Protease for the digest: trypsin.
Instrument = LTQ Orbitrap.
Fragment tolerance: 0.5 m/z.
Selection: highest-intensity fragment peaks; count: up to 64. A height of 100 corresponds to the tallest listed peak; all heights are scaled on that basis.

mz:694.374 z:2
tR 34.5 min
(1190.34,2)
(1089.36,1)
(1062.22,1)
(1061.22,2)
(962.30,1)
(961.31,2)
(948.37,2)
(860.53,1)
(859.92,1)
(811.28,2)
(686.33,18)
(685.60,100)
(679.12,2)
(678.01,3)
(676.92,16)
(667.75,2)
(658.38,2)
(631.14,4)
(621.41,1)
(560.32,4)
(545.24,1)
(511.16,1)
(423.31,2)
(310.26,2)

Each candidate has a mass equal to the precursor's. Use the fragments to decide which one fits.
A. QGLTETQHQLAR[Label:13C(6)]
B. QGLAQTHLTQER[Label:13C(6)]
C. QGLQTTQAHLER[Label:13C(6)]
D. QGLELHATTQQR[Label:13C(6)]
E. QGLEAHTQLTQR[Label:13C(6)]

It's C: QGLQTTQAHLER[Label:13C(6)]. Matched b and y ions stand at 3 for A, 3 for B, 8 for C, 3 for D and 2 for E.

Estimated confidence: near certain
Ions assigned:
  310.26 y2
  423.31 y3
  560.32 y4
  631.14 y5
  685.60 precursor-H2O++
  686.33 precursor-NH3++
  961.31 y8
  962.30 y8 isotope